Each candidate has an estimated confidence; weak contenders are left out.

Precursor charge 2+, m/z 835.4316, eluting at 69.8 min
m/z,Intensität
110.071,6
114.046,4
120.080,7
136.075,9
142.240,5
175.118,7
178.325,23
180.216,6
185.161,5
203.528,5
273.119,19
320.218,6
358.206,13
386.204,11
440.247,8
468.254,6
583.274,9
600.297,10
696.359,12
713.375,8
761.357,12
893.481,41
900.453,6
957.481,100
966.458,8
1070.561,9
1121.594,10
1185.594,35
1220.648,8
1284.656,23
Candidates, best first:
1) TGNIVDIPVGPDM[Oxidation]LGR, 90%
Modified residues: oxidation on M13
Chemical formula: C71H120N20O24S
Monoisotopic mass: 1668.8505 Da
Intensity explained: 74%
Bond coverage: 7 of 15
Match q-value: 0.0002
Neutral mass: 1668.849 Da
Order not shown by the fragments: T1-N3, P8-V9, G10-G15
Annotated peaks:
957.481 → y9+
893.481 → y9-CH4SO+
1185.594 → y11+
1284.656 → y12+
273.119 → b3+
358.206 → a4+
696.359 → b7-NH3+
761.357 → y7+
386.204 → b4+
600.297 → b6+
1121.594 → y11-CH4SO+
1070.561 → y10+
583.274 → b6-NH3+
713.375 → b7+
175.118 → y1+

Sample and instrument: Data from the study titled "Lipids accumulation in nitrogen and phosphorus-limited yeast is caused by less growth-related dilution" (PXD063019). Species in the dataset: Yarrowia lipolytica and Rhodotorula toruloides. The sample: strain: IFO0880; material: cells; method: label-free data-dependent acquisition, Orbitrap Fusion Lumos. Enzyme: trypsin. Fragmentation was carried out by HCD.